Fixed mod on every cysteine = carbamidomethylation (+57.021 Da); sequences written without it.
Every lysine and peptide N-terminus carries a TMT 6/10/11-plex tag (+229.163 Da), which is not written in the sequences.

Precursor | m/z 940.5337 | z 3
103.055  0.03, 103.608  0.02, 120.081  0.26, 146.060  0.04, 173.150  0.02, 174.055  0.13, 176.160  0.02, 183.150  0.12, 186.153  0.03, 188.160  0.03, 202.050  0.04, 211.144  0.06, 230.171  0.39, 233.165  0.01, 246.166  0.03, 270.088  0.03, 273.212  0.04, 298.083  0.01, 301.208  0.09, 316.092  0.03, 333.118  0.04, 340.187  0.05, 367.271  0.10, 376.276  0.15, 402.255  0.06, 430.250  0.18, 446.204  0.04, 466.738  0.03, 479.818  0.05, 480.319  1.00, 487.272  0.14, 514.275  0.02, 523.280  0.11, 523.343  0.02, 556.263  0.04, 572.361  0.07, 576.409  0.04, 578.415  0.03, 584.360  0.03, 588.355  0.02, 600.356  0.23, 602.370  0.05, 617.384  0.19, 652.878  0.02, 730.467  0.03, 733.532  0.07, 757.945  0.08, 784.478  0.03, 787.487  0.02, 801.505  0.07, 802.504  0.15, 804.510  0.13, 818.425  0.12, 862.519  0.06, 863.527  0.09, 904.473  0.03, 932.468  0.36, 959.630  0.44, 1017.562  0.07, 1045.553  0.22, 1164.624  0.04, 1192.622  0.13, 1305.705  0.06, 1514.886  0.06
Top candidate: AEGLW[Dioxidation]NLFLPLETDPEKK (probable)
Mods: dioxidation on W5; Molecular formula: C122[13C]12H210N25[15N]3O37; Precursor error: +2.4 ppm; Matched intensity: 75%; Backbone bonds with an ion: 14 of 17; Residues the ladder does not order: P10-L11, T13-D14, P15-E16
Assigned peaks:
120.081 → imm F
183.150 → int(LP-CO)
211.144 → int(LP)
230.171 → cleaved tag
273.212 → a1
301.208 → b1
333.118 → int(W[Dioxidation]N)
340.187 → int(PLE)
367.271 → y2^2
376.276 → y1
402.255 → a2
430.250 → b2
446.204 → int(LW[Dioxidation]N)
480.319 → y4^2
487.272 → b3
556.263 → int(PLETD)
572.361 → a4
584.360 → int(PEK)
588.355 → y6^2
600.356 → b4
652.878 → y7^2
733.532 → y2
757.945 → y9^2
818.425 → b5
904.473 → a6
932.468 → b6
959.630 → y4
1017.562 → a7
1045.553 → b7
1164.624 → a8
1192.622 → b8
1305.705 → b9
1514.886 → y9

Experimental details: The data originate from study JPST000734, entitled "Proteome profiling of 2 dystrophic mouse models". The sample was prepared from Mus musculus. The sample: strain: C57BL/6 background; material: tibialis anterior muscle; health: mixed: healthy and Duchenne muscular dystrophy models; time: 80 weeks of age; multiplexed genotypes: wild type, mdx, mdx52 (3 mice each); fraction: IEF fraction 44. Proteins were subjected to digestion with trypsin. MS/MS on Q Exactive, fragmentation by HCD.